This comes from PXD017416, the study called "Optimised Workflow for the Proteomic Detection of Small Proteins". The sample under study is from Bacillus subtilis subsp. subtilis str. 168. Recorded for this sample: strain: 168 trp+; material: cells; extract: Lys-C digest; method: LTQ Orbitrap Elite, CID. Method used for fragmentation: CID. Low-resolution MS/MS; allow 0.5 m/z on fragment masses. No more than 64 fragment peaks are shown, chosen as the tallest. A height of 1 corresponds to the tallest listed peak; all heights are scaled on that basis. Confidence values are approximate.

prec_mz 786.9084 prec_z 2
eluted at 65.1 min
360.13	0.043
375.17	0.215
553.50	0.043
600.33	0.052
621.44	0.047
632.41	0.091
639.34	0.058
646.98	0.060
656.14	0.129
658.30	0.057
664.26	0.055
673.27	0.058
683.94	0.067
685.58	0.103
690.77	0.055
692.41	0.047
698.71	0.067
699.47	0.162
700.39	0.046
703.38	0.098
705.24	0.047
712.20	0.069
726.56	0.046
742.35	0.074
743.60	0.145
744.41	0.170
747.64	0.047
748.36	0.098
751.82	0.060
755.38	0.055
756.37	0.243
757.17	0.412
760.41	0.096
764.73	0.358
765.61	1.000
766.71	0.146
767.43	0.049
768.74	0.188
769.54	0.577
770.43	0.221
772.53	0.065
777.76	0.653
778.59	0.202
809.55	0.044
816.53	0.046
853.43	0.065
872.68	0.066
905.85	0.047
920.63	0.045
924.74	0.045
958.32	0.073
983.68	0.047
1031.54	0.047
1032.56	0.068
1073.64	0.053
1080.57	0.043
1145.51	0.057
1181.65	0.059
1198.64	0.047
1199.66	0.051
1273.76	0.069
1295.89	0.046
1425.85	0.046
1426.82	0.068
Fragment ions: 375.17 y3, 632.41 y6, 703.38 y7, 757.17 b6, 777.76 precursor-H2O(2+), 816.53 y8, 853.43 b7-NH3, 1073.64 y10, 1181.65 b11-NH3, 1198.64 b11, 1273.76 y12, 1426.82 b13
Top hit: [Carbamyl]-QKAEEQIASGIPMK
Est. probability: 85%
Modified residues: carbamylation on the N-terminus; Error: +2.9 ppm; Share of listed intensity explained: 24%; Measured neutral mass: 1571.802 Da; Order not shown by the fragments: Q1-K2, A3-E4, E5-Q6, S9-I11, P12-M13